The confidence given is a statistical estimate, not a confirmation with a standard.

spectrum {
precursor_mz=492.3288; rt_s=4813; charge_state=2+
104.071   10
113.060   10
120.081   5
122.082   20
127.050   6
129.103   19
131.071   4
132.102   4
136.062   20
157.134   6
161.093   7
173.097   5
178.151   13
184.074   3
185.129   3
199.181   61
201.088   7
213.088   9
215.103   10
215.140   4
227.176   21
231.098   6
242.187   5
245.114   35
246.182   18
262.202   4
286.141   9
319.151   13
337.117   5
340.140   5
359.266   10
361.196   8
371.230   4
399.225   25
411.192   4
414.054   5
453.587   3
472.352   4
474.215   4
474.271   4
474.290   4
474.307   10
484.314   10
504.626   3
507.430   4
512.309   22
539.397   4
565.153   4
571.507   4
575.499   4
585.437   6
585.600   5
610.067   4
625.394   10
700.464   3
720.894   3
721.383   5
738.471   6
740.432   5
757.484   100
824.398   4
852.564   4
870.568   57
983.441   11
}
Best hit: ILGDILLKV
Conf.: 99%
Mods: none; Calculated monoisotopic mass: 982.6427 Da; Cleavages seen: 7 of 8; Stretches of unproven order: K8-V9
Ion assignments:
m/z 199.181: a2
m/z 227.176: b2
m/z 242.187: internal-LK
m/z 246.182: y2
m/z 286.141: internal-LGD
m/z 359.266: y3
m/z 371.230: a4
m/z 399.225: b4
m/z 472.352: y4
m/z 484.314: a5
m/z 512.309: b5
m/z 585.437: y5
m/z 625.394: b6
m/z 700.464: y6
m/z 757.484: y7
m/z 852.564: y8-H2O
m/z 870.568: y8

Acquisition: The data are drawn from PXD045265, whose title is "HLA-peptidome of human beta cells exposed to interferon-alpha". The origin of the sample is Homo sapiens. Recorded for this sample: strain: ECN90 beta-cell line; material: pancreatic beta cells; treatment: interferon-alpha; fraction: even HPLC fractions pool. The workflow contained no protease digestion step. Analysis was carried out on Q Exactive HF.